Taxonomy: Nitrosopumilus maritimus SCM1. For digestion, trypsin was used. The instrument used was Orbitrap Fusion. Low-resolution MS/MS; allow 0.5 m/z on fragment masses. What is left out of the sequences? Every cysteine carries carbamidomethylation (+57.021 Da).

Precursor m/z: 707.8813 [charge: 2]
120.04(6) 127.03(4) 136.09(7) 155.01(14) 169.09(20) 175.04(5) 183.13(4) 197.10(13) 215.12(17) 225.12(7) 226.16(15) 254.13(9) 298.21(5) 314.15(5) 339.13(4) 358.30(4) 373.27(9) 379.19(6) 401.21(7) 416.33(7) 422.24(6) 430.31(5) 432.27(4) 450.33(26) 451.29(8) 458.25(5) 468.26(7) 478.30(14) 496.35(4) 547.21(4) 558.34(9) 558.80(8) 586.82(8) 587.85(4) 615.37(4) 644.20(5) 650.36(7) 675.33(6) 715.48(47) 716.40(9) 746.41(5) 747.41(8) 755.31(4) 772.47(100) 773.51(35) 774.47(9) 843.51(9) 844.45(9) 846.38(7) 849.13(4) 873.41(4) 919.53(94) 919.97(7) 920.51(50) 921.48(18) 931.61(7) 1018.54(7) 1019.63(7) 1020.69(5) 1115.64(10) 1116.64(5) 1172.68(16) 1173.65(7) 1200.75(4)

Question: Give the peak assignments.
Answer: 772.47 -> y8; 919.53 -> y9; 715.48 -> y7; 773.51 -> y8 iso1; 215.12 -> a2; 1172.68 -> y12; 226.16 -> b2-17; 478.30 -> b5-18; 1115.64 -> y11; 558.34 -> y11^2; 716.40 -> y7 iso1; 586.82 -> y12^2; 1173.65 -> y12 iso1; 1018.54 -> y10; 468.26 -> a5; 225.12 -> b2-18; 416.33 -> y4; 120.04 -> Imm-F; 379.19 -> b4-18; 175.04 -> y1; 1116.64 -> y11 iso1; 615.37 -> a6; 547.21 -> y5; 496.35 -> b5; 358.30 -> y7^2

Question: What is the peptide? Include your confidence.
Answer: ELGPVFGPAMGLAR [99%]

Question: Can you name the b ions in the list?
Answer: b5.

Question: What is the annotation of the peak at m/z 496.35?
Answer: You are looking at b5 at m/z 496.35, which corresponds to the first 5 residues (ELGPV), charge 1+.

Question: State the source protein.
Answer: phenylalanine--tRNA ligase (Nmar_1489, A9A4T1), residues 97 to 110.